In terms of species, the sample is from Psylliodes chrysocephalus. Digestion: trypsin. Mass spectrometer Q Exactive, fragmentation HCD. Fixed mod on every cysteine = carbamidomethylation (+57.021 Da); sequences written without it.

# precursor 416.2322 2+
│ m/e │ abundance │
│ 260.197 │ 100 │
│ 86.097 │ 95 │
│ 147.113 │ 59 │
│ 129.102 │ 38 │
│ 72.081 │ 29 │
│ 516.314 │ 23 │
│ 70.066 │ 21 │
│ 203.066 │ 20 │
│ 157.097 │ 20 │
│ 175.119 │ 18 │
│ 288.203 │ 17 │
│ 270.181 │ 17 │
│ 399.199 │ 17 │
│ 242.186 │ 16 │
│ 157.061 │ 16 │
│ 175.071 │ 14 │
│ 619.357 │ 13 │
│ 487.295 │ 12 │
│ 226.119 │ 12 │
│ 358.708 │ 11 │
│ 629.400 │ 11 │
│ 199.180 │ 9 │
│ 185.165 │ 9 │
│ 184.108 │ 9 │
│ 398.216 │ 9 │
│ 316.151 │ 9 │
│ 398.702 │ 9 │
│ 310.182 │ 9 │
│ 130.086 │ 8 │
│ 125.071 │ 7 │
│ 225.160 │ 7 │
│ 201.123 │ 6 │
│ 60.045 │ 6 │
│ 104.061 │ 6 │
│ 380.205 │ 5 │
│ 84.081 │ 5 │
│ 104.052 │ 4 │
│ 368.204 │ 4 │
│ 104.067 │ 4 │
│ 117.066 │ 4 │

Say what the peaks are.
[(86.097, "imm(L/I)"), (72.081, "imm(V)"), (516.314, "y4"), (203.066, "b2"), (175.119, "y1"), (288.203, "y2"), (175.071, "a2"), (629.400, "y5"), (316.151, "b3"), (60.045, "a1")]

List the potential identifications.
1) SDLVEIR: 85%

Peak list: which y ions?
y1, y2, y4 and y5.

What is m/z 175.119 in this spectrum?
m/z 175.119 corresponds to y1, i.e. the last residue (R), charge 1+.